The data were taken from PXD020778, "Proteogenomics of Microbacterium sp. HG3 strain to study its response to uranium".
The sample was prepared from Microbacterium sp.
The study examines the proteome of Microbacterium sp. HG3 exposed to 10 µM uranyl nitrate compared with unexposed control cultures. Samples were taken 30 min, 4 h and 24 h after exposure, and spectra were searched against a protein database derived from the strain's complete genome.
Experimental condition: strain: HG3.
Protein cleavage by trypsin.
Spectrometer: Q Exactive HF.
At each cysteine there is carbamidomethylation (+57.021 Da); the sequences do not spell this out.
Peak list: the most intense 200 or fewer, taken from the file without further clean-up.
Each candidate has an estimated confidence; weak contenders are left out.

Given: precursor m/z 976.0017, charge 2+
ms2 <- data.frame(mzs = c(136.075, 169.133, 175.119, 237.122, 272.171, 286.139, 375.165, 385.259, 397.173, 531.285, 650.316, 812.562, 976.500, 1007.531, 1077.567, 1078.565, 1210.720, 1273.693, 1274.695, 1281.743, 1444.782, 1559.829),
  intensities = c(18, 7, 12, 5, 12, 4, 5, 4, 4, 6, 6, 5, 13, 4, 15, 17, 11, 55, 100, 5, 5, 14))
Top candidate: YTQN[+0.9840]GLPVANFTIASTPR, 50% / YTQNGLPVAN[+0.9840]FTIASTPR, 30% / something unlisted, 20%
Same sequence; the site is what is uncertain.
Precursor neutral mass: 1949.989 Da
Matched peaks (first sequence): y1 175.119, y2 272.171, y5 531.285, y10 1077.567, y12 1273.693, b3-18 375.165, a2 237.122, internal-N[+0.9840]GL 286.139, immonium Y 136.075, y10 13C 1078.565